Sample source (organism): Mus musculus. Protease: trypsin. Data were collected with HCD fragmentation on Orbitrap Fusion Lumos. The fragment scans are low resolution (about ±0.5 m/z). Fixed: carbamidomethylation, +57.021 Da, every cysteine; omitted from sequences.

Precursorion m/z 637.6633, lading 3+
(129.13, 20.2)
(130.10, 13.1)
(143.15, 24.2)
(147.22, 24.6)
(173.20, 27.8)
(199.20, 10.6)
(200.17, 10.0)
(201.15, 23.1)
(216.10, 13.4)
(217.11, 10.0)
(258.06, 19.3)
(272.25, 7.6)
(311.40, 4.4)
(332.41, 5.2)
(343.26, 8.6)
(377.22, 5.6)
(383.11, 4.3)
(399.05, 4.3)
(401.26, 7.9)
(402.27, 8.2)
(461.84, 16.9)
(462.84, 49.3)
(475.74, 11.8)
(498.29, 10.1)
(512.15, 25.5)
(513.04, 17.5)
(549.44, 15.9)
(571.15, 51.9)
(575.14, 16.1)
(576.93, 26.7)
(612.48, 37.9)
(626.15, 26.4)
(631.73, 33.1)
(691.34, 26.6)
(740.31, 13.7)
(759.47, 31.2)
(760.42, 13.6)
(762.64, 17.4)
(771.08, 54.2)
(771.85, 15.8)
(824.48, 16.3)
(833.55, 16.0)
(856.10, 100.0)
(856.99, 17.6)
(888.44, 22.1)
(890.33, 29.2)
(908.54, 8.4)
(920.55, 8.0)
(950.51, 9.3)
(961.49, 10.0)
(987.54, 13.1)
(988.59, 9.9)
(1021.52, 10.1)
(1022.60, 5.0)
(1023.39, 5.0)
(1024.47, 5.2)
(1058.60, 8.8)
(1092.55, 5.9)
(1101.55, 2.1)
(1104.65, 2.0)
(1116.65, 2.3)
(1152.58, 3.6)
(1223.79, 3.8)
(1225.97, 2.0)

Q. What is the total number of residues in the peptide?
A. The peptide is 17 residues long.

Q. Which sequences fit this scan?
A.
  AEGLHRMEVEALNNTVK - 99%

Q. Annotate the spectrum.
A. y1-H2O 129.13, y1 147.22, a2 173.20, b2 201.15, b3 258.06, a4 343.26, b8²⁺ 462.84, b9²⁺ 512.15, y15³⁺ 571.15, y5 575.14, b10²⁺ 576.93, b11²⁺ 612.48, precursor-H2O³⁺ 631.73, y7 759.47, y7 13C 760.42, y13²⁺ 771.08, b15-H2O²⁺ 824.48, b15²⁺ 833.55, y15²⁺ 856.10, y8 888.44, y16²⁺ 920.55, y9 987.54, y9 13C 988.59, b9 1023.39, y10 1116.65, b10 1152.58, b11 1223.79

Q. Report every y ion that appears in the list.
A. y1, y5, y7, y8, y9, y10, y13, y15 and y16.